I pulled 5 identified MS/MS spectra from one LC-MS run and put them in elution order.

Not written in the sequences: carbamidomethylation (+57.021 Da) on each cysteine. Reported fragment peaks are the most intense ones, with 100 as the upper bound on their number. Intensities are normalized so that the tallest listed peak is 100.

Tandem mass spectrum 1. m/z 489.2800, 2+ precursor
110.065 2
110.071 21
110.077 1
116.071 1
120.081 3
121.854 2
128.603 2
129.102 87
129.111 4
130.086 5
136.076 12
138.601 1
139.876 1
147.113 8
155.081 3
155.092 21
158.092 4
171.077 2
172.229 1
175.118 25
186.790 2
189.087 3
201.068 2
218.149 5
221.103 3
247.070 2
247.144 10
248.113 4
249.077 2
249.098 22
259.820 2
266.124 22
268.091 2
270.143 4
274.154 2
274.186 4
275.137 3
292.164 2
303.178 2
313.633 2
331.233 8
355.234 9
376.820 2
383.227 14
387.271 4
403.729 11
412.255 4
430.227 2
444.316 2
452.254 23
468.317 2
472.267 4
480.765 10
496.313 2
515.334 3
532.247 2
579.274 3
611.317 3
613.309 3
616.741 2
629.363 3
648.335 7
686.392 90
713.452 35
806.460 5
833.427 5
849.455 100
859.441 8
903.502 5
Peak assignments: 175.118 (y1 +R); 274.186 (y2 +V); 387.271 (y3 +L); 686.392 (y6 +GNQ); 849.455 (y7 +Y); 292.164 (b2 +KY); 158.092 (y1-NH3); 274.154 (b2-H2O); 275.137 (b2-NH3); 480.765 (parent-NH3++); 129.111 (Imm-R); 136.076 (Imm-Y)
Match: KYGNQLVR
Confidence in the match: almost certain
Precursor error: +0.0 ppm; Explained intensity: 38%; Cleavages seen: 5 of 7; Observed mass: 976.545 Da

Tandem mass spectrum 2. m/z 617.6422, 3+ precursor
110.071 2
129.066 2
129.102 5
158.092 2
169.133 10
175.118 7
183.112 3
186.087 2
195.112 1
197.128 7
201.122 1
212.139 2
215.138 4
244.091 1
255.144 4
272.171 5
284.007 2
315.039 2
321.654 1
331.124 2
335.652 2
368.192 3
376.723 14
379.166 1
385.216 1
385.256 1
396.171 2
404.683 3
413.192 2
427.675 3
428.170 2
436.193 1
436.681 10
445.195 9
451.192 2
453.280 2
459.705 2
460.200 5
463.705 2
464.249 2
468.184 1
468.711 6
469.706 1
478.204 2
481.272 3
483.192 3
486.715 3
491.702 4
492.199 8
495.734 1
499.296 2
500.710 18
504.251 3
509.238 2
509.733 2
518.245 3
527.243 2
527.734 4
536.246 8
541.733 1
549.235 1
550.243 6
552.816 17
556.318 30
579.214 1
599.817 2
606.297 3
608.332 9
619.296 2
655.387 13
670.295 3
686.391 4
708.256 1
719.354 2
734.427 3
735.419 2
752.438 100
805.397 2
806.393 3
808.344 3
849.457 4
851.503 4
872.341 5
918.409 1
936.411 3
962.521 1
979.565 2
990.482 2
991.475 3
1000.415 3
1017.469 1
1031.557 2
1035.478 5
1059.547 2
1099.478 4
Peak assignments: 175.118 (y1 +R); 272.171 (y2 +P); 385.256 (y3 +I); 499.296 (y4 +N); 556.318 (y5 +G); 655.387 (y6 +V); 752.438 (y7 +P); 376.723 (y7++); 851.503 (y8 +V); 979.565 (y9 +Q); 670.295 (b5); 335.652 (b5++); 379.166 (b6++ +S); 436.681 (b7++ +D); 1000.415 (b8 +Q); 500.710 (b8++); 1099.478 (b9 +V); 550.243 (b9++); 158.092 (y1-NH3); 255.144 (y2-NH3); 735.419 (y7-NH3); 212.139 (b2-CH4SO); 606.297 (b5-CH4SO); 427.675 (b7-H2O++); 428.170 (b7-NH3++); 936.411 (b8-CH4SO); 491.702 (b8-H2O++); 492.199 (b8-NH3++); 1035.478 (b9-CH4SO); 541.733 (b9-NH3++); 169.133 (int VP-CO); 197.128 (int VP); 244.091 (int DQ); 331.124 (int SDQ); 368.192 (int PVGN); 468.184 (int HSDQ); 481.272 (int PVGNI); 110.071 (Imm-H)
Match: KM(ox)QEHSDQVPVGNIPR
Confidence in the match: almost certain
Precursor error: -3.1 ppm; Explained intensity: 64%; Cleavages seen: 11 of 15; Observed mass: 1849.905 Da

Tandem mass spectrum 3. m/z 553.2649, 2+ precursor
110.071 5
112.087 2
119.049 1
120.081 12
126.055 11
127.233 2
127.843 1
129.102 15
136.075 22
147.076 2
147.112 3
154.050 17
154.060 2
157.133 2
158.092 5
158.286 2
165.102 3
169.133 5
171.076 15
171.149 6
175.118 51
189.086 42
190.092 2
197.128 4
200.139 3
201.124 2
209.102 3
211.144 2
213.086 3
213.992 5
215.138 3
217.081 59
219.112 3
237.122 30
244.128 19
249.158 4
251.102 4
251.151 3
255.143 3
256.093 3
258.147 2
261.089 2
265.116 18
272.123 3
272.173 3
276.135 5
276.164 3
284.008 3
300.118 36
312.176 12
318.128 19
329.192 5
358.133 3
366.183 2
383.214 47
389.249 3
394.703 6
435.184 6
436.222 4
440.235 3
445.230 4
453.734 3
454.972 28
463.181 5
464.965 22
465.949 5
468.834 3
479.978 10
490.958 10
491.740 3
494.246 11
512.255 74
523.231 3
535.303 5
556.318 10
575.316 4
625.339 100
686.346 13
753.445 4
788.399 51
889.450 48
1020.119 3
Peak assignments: 175.118 (y1 +R); 312.176 (y2 +H); 383.214 (y3 +A); 512.255 (y4 +E); 625.339 (y5 +L); 788.399 (y6 +Y); 394.703 (y6++); 889.450 (y7 +T); 445.230 (y7++); 217.081 (b2 +SE); 318.128 (b3 +T); 158.092 (y1-NH3); 366.183 (y3-NH3); 494.246 (y4-H2O); 436.222 (y7-H2O++); 300.118 (b3-H2O); 463.181 (b4-H2O); 189.086 (a2); 209.102 (int AH); 237.122 (int TY-CO); 265.116 (int TY); 110.071 (Imm-H); 112.087 (Imm-R-NH3); 136.075 (Imm-Y)
Match: SETYLEAHR
Confidence in the match: almost certain
Precursor error: -4.3 ppm; Explained intensity: 66%; Cleavages seen: 7 of 8; Observed mass: 1104.515 Da

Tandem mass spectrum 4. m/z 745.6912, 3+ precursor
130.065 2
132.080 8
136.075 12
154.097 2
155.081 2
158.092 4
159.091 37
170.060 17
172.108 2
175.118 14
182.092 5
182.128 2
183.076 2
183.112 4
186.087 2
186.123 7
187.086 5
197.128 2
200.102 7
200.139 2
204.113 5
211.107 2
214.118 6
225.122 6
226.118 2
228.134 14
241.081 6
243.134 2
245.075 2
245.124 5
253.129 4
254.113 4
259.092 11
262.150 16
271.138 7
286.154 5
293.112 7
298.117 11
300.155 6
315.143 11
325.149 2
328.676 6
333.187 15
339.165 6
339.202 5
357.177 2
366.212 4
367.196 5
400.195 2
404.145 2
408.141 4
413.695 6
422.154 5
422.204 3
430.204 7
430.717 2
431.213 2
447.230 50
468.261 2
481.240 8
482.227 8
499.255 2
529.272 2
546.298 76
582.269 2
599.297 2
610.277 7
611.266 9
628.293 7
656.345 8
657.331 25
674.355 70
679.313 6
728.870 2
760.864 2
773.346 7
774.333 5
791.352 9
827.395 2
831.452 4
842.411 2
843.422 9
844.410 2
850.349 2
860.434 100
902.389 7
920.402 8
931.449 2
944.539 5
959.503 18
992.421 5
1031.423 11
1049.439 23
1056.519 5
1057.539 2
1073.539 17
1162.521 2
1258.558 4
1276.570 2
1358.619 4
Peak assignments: 175.118 (y1 +R); 262.150 (y2 +S); 333.187 (y3 +A); 447.230 (y4 +N); 546.298 (y5 +V); 674.355 (y6 +Q); 860.434 (y7 +W); 430.717 (y7++); 959.503 (y8 +V); 1073.539 (y9 +N); 200.102 (b2 +QA); 271.138 (b3 +A); 499.255 (b5 +LD); 628.293 (b6 +E); 791.352 (b7 +Y); 920.402 (b8 +E); 1049.439 (b9 +E); 1162.521 (b10 +L); 1276.570 (b11 +N); 158.092 (y1-NH3); 245.124 (y2-NH3); 430.204 (y4-NH3); 529.272 (y5-NH3); 656.345 (y6-H2O); 657.331 (y6-NH3); 328.676 (y6-H2O++); 422.204 (y7-NH3++); 1056.519 (y9-NH3); 182.092 (b2-H2O); 183.076 (b2-NH3); 253.129 (b3-H2O); 254.113 (b3-NH3); 366.212 (b4-H2O); 367.196 (b4-NH3); 481.240 (b5-H2O); 482.227 (b5-NH3); 610.277 (b6-H2O); 611.266 (b6-NH3); 773.346 (b7-H2O); 774.333 (b7-NH3); 902.389 (b8-H2O); 1031.423 (b9-H2O); 1258.558 (b11-H2O); 172.108 (a2); 186.087 (int NA); 186.123 (int NV-CO); 200.139 (int LN-CO); 214.118 (int NV); 225.122 (int EL-H2O); 228.134 (int LN); 241.081 (int EE-H2O); 243.134 (int EL); 245.075 (int DE); 259.092 (int EE); 286.154 (int VW); 293.112 (int EY); 300.155 (int ALD); 315.143 (int WQ); 339.165 (int ELN-H2O); 357.177 (int ELN); 400.195 (int NVW); 404.145 (int EYE-H2O); 408.141 (int DEY); 422.154 (int EYE); 136.075 (Imm-Y); 159.091 (Imm-W)
Match: QAALDEYEELNVWQVNASR
Confidence in the match: almost certain
Precursor error: -3.8 ppm; Explained intensity: 85%; Cleavages seen: 16 of 18; Observed mass: 2234.052 Da

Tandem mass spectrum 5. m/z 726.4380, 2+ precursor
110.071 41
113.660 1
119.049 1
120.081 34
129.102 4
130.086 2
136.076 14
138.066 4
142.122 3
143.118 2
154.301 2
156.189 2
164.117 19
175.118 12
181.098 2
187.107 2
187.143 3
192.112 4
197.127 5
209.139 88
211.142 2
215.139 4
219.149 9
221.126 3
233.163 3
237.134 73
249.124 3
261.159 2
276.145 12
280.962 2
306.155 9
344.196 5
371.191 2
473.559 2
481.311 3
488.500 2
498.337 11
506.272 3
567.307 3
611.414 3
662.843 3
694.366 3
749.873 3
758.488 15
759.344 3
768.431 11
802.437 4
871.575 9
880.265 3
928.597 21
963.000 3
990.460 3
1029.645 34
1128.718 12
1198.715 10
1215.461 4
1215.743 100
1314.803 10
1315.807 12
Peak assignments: 175.118 (y1 +R); 498.337 (y4 +PIL); 611.414 (y5 +L); 758.488 (y6 +F); 871.575 (y7 +I); 928.597 (y8 +G); 1029.645 (y9 +T); 1128.718 (y10 +V); 1215.743 (y11 +S); 1314.803 (y12 +V); 237.134 (b2 +HV); 481.311 (y4-NH3); 1198.715 (y11-NH3); 306.155 (b3-H2O); 506.272 (b5-H2O); 209.139 (a2); 187.107 (int VS); 211.142 (int LP); 233.163 (int IF-CO); 261.159 (int IF); 110.071 (Imm-H); 120.081 (Imm-F); 1315.807 (y12 iso1)
Match: HVSVTGIFLPILR
Confidence in the match: almost certain
Precursor error: -3.1 ppm; Explained intensity: 76%; Cleavages seen: 10 of 12; Observed mass: 1450.861 Da

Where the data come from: The origin of the sample is Homo sapiens. Fragmentation was carried out by HCD.